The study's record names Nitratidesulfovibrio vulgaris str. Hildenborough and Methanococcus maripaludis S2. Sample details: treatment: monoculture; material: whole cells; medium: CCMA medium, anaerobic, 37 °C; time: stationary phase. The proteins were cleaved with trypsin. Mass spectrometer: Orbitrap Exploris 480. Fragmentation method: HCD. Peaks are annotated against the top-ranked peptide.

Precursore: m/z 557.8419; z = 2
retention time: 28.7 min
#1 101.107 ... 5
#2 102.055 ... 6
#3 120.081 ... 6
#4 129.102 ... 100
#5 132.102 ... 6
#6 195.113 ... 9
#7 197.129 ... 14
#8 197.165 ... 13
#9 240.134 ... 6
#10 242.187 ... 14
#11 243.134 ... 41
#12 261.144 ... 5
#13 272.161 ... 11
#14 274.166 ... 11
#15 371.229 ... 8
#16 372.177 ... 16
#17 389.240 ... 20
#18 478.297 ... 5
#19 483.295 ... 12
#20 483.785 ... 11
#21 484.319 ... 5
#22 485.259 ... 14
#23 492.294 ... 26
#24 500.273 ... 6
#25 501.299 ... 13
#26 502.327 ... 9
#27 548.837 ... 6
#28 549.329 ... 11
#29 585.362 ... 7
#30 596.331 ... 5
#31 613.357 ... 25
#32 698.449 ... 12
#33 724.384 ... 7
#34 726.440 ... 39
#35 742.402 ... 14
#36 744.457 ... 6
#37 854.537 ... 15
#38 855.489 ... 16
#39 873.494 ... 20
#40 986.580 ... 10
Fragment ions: 132.102: y1 +I, 261.144: y2 +E, 389.240: y3 +K, 502.327: y4 +L, 744.457: y6 +EI, 873.494: y7 +E, 986.580: y8 +I, 242.187: b2 +KI, 371.229: b3 +E, 500.273: b4 +E, 613.357: b5 +I, 726.440: b6 +L, 854.537: b7 +K, 492.294: b8(2+) +E, 243.134: y2-H2O, 484.319: y4-H2O, 855.489: y7-H2O, 596.331: b5-NH3, 483.785: b8-NH3(2+), 101.107: a1, 585.362: a5, 698.449: a6, 548.837: parent-H2O(2+), 549.329: parent-NH3(2+), 372.177: int(IEE), 485.259: int(IEEI), 102.055: immonium E
Sequence: KIEEILKEI 0.75; alternatively KIEELLKEI 0.25
The sequence fits with Ile and with Leu.